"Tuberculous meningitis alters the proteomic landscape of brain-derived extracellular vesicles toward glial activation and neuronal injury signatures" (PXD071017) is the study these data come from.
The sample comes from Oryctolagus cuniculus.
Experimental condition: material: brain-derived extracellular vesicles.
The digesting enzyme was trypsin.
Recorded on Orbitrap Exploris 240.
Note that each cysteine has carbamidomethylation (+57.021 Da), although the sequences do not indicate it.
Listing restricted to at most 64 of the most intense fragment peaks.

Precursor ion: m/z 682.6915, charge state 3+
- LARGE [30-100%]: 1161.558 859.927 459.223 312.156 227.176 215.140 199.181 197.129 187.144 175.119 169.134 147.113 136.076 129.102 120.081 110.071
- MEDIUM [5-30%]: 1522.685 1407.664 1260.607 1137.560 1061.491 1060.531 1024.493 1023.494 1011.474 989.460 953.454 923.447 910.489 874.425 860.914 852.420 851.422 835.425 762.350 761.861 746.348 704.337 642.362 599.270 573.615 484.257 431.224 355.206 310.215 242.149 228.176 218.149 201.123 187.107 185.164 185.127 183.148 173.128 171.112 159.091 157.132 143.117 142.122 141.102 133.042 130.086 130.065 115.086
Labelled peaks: immonium H = 110.071, immonium F = 120.081, y1-H2O+ = 129.102, y1-NH3+ = 130.086, y1+ = 147.113, a2+ = 187.144, b2-H2O+ = 197.129, y2-NH3+ = 201.123, b2+ = 215.140, y2+ = 218.149, b3-H2O+ = 310.215, internal PVD = 312.156, y3+ = 355.206, internal PVDF = 459.223, y4+ = 484.257, y15+++ = 573.615, y5+ = 599.270, y12++ = 704.337, y6+ = 746.348, y13++ = 761.861, y15-NH3++ = 851.422, y15++ = 859.927, y7+ = 874.425, y8+ = 989.460, y10+ = 1161.558, y11+ = 1260.607, y12+ = 1407.664, y13+ = 1522.685
Putative IDs:
- ITLPVDFVTADKFDEHAK (99%)
Molecular formula: C94H144N22O29 | Calculated monoisotopic mass: 2045.0470 Da | Error: +2.8 ppm | Matched intensity: 56% | Bond coverage: 14 of 17 | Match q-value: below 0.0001 | Measured neutral mass: 2045.053 Da | Stretches of unproven order: I1-T2, P4-V5, T9-A10